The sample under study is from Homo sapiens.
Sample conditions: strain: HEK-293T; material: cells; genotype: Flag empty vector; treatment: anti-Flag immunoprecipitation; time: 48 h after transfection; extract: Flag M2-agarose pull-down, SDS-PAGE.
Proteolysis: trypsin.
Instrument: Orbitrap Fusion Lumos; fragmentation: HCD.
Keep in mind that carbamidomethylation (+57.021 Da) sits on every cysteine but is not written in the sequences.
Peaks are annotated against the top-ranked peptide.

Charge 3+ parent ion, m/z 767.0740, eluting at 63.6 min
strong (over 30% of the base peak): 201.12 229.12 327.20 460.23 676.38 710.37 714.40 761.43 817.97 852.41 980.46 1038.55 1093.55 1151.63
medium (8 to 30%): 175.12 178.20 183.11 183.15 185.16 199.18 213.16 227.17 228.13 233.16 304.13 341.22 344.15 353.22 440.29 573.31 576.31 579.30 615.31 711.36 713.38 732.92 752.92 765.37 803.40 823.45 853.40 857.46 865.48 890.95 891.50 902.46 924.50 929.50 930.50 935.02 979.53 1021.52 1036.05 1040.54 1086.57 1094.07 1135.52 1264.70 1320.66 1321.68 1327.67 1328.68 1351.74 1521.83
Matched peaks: y1 +R (175.12); y4 +GNN (460.23); y5 +I (573.31); y6 +H (710.37); y7 +L (823.45); y8 +T (924.50); y9 +N (1038.55); y10 +L (1151.63); y10^2 (576.31); y11 +L (1264.70); y12 +S (1351.74); y12^2 (676.38); y13^2 +L (732.92); y14 +G (1521.83); y14^2 (761.43); y15^2 +L (817.97); y16^2 +F (891.50); y17^2 +S (935.02); y19^2 +DS (1036.05); y20^2 +D (1093.55); b2 +LD (229.12); b3 +D (344.15); y9-NH3 (1021.52); y14-NH3^2 (752.92); a2 (201.12); internal-LL-CO (199.18); internal-LL (227.17); internal-LN (228.13); internal-LLN (341.22)
Possible peptides:
  LDDSSFLGLSLLNTLHIGNNR (99%)
Mods: none; Calculated monoisotopic mass: 2298.1968 Da; Precursor error: +1.5 ppm; Share of listed intensity explained: 56%; Protein: Leucine-rich repeats and immunoglobulin-like domains protein 3 (LRIG3, Q6UXM1); Residues: 326-346; Neutral mass: 2298.200 Da; Residues whose order the peaks leave open: G18-N20